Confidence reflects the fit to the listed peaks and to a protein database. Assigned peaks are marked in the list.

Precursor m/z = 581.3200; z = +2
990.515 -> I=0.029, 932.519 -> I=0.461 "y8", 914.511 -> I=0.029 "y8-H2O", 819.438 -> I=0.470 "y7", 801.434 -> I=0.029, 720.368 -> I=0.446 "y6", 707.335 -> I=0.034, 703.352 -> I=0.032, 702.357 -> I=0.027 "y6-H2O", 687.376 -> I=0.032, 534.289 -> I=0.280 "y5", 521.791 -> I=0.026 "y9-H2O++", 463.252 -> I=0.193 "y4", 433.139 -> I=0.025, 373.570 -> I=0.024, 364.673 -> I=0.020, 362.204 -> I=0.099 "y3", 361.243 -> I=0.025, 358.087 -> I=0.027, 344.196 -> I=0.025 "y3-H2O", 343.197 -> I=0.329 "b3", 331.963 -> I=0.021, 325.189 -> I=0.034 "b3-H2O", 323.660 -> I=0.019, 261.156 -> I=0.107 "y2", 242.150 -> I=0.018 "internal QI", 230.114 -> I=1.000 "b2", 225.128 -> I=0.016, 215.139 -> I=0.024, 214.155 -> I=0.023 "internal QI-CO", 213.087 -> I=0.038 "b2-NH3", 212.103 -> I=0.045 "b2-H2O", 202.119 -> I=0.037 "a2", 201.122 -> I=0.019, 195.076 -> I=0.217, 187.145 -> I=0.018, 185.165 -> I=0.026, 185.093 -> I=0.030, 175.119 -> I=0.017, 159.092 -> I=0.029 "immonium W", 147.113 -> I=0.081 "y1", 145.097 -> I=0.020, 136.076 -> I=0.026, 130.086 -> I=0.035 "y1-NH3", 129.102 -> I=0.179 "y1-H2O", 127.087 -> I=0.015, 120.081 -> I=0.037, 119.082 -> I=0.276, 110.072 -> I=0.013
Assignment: TQIVWATTNK [secure]
PTMs: none
Calculated monoisotopic mass: 1160.6190 Da
Matched intensity: 79%
Organism: Homo sapiens
Precursor neutral mass: 1160.625 Da
Order not fixed by the main ion series: T1-Q2

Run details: This sample is of Homo sapiens origin. For these spectra the fragmentation method was HCD.